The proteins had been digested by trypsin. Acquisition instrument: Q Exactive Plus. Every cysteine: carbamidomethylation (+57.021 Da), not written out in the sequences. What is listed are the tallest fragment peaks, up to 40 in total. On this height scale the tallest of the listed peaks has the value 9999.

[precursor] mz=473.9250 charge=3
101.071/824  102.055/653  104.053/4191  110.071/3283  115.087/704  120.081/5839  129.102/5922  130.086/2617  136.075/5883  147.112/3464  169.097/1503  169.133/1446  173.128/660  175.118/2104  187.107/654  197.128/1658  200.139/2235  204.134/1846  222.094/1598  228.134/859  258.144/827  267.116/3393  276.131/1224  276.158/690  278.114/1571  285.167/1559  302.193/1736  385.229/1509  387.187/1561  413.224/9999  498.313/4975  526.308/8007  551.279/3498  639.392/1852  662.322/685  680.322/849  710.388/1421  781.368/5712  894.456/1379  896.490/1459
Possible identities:
1. RQQILTEFQEK (confidence 0.99)
Theoretical neutral mass: 1418.7518 Da
Intensity explained: 62%
Bonds covered: 8 of 10
Identified fragments: 147.112 [y1] | 276.158 [y2] | 551.279 [y4] | 680.322 [y5] | 781.368 [y6] | 894.456 [y7] | 285.167 [b2] | 413.224 [b3] | 526.308 [b4] | 639.392 [b5] | 129.102 [y1-H2O] | 130.086 [y1-NH3] | 258.144 [y2-H2O] | 387.187 [y3-NH3] | 385.229 [a3] | 498.313 [a4] | 276.131 [internal FQ] | 101.071 [immonium Q] | 102.055 [immonium E] | 120.081 [immonium F]